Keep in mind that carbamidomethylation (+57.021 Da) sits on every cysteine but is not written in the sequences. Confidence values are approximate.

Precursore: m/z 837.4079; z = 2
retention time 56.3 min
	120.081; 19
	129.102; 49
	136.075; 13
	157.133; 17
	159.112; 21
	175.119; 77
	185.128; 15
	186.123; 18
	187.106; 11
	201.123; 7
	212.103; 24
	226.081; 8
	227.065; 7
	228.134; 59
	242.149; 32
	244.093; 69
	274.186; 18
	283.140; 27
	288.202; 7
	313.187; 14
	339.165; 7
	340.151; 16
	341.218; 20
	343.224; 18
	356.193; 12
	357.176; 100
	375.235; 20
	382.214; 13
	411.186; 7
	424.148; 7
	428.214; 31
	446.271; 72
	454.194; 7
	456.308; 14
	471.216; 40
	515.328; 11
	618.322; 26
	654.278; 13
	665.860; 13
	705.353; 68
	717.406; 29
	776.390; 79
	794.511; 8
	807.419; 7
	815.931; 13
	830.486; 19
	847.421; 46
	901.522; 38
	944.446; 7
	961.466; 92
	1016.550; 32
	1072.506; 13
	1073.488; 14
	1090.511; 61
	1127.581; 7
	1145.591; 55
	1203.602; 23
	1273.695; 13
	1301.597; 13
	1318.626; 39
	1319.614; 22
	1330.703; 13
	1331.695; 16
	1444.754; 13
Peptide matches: {"[Carbamyl]-ALQDLENAASGDATVR": "99%"}
PTMs: carbamylation on the N-terminus
Theoretical neutral mass: 1672.8016 Da
Error: -0.2 ppm
Share of listed intensity explained: 61%
Source protein: Regulation of nuclear pre-mRNA domain-containing protein 1B (RPRD1B, Q9NQG5)
Species: Homo sapiens
Order not shown by the fragments: A1-L2, G11-D12
Explained peaks: [(175.119, "y1"), (201.123, "int TV"), (228.134, "b2"), (242.149, "int LQ"), (244.093, "int QD"), (274.186, "y2"), (339.165, "b3-NH3"), (356.193, "b3"), (357.176, "int LQD"), (375.235, "y3"), (428.214, "int LENA"), (446.271, "y4"), (454.194, "b4-NH3"), (471.216, "b4"), (618.322, "y6"), (705.353, "y7"), (776.390, "y8"), (847.421, "y9"), (944.446, "y10-NH3"), (961.466, "y10"), (1072.506, "y11-H2O"), (1073.488, "y11-NH3"), (1090.511, "y11"), (1203.602, "y12"), (1301.597, "y13-NH3"), (1318.626, "y13")]

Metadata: Sample from Homo sapiens. Conditions of this sample: material: lung tissue; clinical group: lung squamous cell carcinoma tumor; method: label-free LC-MS/MS, Q Exactive, basic reversed-phase fractionation; fraction: bRPLC fraction 06. The sample was digested using trypsin. Fragmentation by HCD.